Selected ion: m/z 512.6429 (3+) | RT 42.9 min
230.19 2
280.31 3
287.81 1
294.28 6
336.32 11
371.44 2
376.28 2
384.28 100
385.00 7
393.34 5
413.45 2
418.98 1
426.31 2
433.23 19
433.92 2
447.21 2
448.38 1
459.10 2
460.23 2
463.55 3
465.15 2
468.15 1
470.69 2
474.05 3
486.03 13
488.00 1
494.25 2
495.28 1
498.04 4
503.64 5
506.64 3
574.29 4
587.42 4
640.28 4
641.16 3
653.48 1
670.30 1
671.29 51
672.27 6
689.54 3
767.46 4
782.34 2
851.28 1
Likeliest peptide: (tmt)-K(tmt)PT(ph)PPTK(tmt) (prob. 98%)
Modified residues: a TMT 6/10/11-plex tag on the N-terminus, a TMT 6/10/11-plex tag on K1, phosphorylation on T3 and a TMT 6/10/11-plex tag on K7
Elemental formula: C59[13C]12H122N12[15N]3O19P
Calculated monoisotopic mass: 1534.9093 Da
Error: -1.6 ppm
Backbone bonds with an ion: 3 of 6
Protein: CD2-associated protein (CD2AP, Q9Y5K6)
Organism: Homo sapiens
Peaks accounted for: 294.28 (b1^2) | 336.32 (y4^2) | 384.28 (b3-H3PO4^2) | 433.23 (b3^2 or b4-H3PO4^2) | 574.29 (y3) | 587.42 (b1) | 671.29 (y4) | 672.27 (y4+i) | 767.46 (b3-H3PO4)

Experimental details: Sample origin: Homo sapiens. Proteolysis: trypsin. Which instrument and fragmentation? Orbitrap Fusion Lumos and CID. Fragments were measured at unit resolution, so match them within 0.5 m/z.